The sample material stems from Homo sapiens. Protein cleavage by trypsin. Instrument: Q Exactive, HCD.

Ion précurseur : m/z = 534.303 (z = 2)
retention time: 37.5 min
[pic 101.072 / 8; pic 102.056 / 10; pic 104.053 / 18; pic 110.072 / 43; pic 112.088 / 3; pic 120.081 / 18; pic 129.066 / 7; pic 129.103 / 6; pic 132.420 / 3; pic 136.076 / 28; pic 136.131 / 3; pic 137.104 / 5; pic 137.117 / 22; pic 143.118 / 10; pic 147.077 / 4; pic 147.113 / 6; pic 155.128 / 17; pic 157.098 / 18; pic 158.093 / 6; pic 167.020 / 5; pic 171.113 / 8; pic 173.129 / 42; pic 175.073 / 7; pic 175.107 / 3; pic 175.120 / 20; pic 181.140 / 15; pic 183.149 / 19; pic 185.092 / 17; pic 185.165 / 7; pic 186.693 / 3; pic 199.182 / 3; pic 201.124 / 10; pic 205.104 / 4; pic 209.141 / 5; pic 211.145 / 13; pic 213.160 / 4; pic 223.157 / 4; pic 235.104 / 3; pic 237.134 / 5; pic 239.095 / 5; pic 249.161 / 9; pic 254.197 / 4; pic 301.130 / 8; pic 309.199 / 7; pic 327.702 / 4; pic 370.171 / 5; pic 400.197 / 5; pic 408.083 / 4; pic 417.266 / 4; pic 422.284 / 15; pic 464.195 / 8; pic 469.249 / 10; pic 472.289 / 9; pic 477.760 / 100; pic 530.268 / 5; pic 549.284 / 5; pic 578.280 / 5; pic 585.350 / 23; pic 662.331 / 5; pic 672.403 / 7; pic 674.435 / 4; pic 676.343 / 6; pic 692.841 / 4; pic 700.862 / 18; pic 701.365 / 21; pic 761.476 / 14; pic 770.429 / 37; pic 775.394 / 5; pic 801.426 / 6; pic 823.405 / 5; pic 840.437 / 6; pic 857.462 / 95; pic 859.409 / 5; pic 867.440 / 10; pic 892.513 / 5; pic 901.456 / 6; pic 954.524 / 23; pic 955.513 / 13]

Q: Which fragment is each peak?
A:
101.072,Q immonium
136.076,Y immonium
157.098,internal PS-CO
181.140,y1
183.149,a2
185.092,internal PS
211.145,b2
309.199,y2
422.284,y3
469.249,y8-NH3²⁺
477.760,y8²⁺
585.350,y4
770.429,y6
840.437,y7-NH3
857.462,y7

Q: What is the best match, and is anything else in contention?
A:
* LPSGQYLQR[Label:13C(6)]: firm

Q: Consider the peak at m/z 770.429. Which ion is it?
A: The peak at m/z 770.429 is the ion y6, which here means the last 6 residues (GQYLQR), charge 1+.

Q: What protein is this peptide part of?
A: Leucine--tRNA ligase, mitochondrial (LARS2, Q15031), residues 606 to 614.

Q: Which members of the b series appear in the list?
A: b2.

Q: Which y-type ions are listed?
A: y1, y2, y3, y4, y6, y7 and y8.